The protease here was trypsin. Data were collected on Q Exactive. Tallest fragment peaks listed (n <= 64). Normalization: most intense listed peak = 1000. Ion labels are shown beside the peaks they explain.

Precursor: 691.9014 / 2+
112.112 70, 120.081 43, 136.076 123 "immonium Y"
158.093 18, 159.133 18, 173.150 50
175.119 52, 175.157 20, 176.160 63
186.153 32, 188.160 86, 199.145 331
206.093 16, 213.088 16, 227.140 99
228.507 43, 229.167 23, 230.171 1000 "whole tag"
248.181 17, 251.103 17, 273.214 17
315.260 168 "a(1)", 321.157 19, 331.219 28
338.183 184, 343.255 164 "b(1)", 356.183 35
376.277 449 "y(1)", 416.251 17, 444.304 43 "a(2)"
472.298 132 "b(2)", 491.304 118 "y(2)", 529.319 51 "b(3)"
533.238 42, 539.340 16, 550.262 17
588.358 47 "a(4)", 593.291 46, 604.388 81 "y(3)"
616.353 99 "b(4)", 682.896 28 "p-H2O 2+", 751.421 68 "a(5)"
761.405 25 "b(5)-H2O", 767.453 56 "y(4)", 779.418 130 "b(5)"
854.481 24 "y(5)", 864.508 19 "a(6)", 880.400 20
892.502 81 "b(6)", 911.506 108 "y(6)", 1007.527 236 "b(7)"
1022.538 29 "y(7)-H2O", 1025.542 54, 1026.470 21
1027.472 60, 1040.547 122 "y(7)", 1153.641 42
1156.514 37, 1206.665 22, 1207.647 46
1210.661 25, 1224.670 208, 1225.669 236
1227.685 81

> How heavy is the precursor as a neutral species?
The neutral mass is 1381.788 Da, from (m/z − 1.00728) × 2.

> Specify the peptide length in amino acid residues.
Number of residues: 8.

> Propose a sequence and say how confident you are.
(tmt)-IEGSYIDK(tmt)
Est. probability: 99%
Other possibilities: none found

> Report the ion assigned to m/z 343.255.
You are looking at b(1) at m/z 343.255, which corresponds to the first residue (I), charge 1+.

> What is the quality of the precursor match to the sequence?
+1.7 ppm, based on a calculated m/z of 691.9002.

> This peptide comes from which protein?
Small ribosomal subunit protein uS17A (RPS11A, P0CX47), residues 49 to 56.

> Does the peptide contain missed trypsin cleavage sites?
No.